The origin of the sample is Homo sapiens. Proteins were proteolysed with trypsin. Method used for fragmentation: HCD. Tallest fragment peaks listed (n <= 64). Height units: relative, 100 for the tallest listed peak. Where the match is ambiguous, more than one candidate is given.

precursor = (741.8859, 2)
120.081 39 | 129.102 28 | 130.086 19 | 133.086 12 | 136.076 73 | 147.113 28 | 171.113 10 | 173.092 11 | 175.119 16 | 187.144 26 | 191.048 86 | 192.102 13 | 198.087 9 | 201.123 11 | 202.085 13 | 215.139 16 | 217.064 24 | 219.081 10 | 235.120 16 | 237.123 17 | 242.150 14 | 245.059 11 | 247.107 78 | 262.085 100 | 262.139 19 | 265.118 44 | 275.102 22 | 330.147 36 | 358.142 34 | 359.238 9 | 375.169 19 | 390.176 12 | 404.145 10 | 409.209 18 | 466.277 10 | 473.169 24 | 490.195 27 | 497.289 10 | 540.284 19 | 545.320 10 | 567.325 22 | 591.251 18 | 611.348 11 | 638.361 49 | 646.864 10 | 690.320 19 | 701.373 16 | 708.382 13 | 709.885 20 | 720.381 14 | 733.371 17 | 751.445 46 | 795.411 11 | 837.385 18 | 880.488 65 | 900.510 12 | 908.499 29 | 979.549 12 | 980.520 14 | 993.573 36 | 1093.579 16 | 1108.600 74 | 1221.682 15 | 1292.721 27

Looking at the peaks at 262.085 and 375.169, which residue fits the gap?
Observed difference: 113.084. Matching residue: leucine or isoleucine (L/I). Residue mass: 113.084.

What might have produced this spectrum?
1. [+43.0058]-M[+15.9949]ALDIEIATYRK: fairly high

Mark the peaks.
- 262.085: b2
- 191.048: b1
- 247.107: internal-TY-H2O
- 1108.600: y9
- 136.076: immonium Y
- 880.488: y7
- 638.361: y5
- 751.445: y6
- 265.118: internal-TY
- 993.573: y8
- 129.102: y1-H2O
- 147.113: y1
- 490.195: b4
- 1292.721: y11
- 567.325: y4
- 709.885: p-CH4SO²⁺
- 375.169: b3
- 130.086: y1-NH3
- 733.371: p-NH3²⁺
- 237.123: internal-TY-CO
- 1221.682: y10
- 611.348: y10²⁺
- 173.092: internal-AT
- 646.864: y11²⁺
- 466.277: y3
- 497.289: y8²⁺
- 198.087: b2-CH4SO

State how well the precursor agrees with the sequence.
The m/z calculates to 741.8847, so the error is +1.6 ppm.

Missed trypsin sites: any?
1, C-terminal to R11.

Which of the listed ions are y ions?
y1, y3, y4, y5, y6, y7, y8, y9, y10 and y11.